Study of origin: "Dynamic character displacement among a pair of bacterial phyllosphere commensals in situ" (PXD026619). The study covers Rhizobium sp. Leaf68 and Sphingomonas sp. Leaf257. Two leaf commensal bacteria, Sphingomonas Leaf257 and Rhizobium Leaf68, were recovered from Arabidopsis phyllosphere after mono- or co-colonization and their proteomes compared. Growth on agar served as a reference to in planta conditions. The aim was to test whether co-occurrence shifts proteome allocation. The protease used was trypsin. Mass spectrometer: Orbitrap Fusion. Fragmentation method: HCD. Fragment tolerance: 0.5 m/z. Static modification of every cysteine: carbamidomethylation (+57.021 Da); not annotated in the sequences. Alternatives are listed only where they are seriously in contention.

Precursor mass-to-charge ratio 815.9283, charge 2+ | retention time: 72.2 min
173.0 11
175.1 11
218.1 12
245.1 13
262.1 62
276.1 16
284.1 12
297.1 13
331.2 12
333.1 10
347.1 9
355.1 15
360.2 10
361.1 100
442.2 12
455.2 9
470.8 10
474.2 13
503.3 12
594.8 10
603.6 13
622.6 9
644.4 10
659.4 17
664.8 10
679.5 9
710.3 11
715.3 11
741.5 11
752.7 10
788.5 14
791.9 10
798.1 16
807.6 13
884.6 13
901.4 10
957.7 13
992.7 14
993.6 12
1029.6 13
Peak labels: y2 (218.1) | y3 (331.2) | y6 (659.4) | y7 (788.5) | y8 (901.4) | y9 (1029.6) | b2 (262.1) | b3 (361.1) | b4 (474.2) | b2-NH3 (245.1) | a3 (333.1) | y4-NH3 or y8-H2O++ (442.2)
Peptide call: M[+15.9949]NVIQQIEAEQIAK - 0.99
Mods: oxidation on M1; Chemical formula: C69H119N19O24S; Calculated mass: 1629.8396 Da; Precursor mass error: +1.5 ppm; Intensity explained: 47%; From protein: Large ribosomal subunit protein bL19 (rplS, A0A147J6A2); Location: 1-14